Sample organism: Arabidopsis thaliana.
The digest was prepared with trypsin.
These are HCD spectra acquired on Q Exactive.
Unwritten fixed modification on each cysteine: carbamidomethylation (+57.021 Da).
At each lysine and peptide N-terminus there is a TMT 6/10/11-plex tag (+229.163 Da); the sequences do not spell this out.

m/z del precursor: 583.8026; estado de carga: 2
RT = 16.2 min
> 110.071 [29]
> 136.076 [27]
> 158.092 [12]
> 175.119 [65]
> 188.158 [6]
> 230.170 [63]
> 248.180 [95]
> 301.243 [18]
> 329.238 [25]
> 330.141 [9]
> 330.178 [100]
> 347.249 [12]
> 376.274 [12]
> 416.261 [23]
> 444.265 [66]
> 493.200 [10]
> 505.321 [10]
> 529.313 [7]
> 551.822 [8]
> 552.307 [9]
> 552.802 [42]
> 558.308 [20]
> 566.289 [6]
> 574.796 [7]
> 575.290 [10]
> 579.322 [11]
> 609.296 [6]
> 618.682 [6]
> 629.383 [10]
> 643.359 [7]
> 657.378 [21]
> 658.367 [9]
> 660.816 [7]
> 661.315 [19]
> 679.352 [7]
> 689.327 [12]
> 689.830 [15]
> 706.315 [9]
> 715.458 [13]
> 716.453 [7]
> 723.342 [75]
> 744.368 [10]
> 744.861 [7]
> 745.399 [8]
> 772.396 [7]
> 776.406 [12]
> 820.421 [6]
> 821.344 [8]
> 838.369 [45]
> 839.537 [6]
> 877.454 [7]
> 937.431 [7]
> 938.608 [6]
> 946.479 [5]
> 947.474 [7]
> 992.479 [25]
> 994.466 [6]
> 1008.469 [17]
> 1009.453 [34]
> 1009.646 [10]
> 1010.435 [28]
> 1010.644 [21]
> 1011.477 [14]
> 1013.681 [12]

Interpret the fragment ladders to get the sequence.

Precursor neutral mass is 1165.591 Da (m/z 583.8026, charge state 2+).

The y series is read from the C-terminus and starts from water plus a proton (19.018):
y1 175.119: +156.101 = R
y 609.296: +434.177 = unidentified residues
y 723.342: +114.046 = N
y 838.369: +115.027 = D
Mass difference, last y ion to MH+: 328.23 = V with the terminal +229.16

We read the b series from the N-terminus, starting from a proton (1.007):
b1 329.238: +328.231 = V with the terminal +229.16
b2 444.265: +115.027 = D
b3 558.308: +114.043 = N
b4 657.378: +99.070 = V
b6 877.454: +220.076 = a gap consistent with G + Y
b7 992.479: +115.025 = D
What is left from the last b ion to MH+ less water: 156.11 = R

The steps fix VDNV<220.076>DR, where a mass stands for residues that they leave open.

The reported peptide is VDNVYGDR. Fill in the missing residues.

220.076: YG, 220.085 by calculation
Calculated mass 1165.593 Da; observed 1165.591 Da.

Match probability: 99%
Fragment assignments: {"y6+": 723.342, "b2+": 444.265, "y1+": 175.119, "whole tag": 230.170, "y7+": 838.369, "Y immonium": 136.076, "b7+": 992.479, "b1+": 329.238, "b4+": 657.378, "b3+": 558.308, "a1+": 301.243, "y1-NH3+": 158.092, "a4+": 629.383, "y4-NH3+": 493.200, "precursor-NH3++": 575.290, "y3-NH3+": 330.141, "y6-NH3+": 706.315, "y7-NH3+": 821.344, "precursor-H2O++": 574.796, "b6+": 877.454, "y5+": 609.296}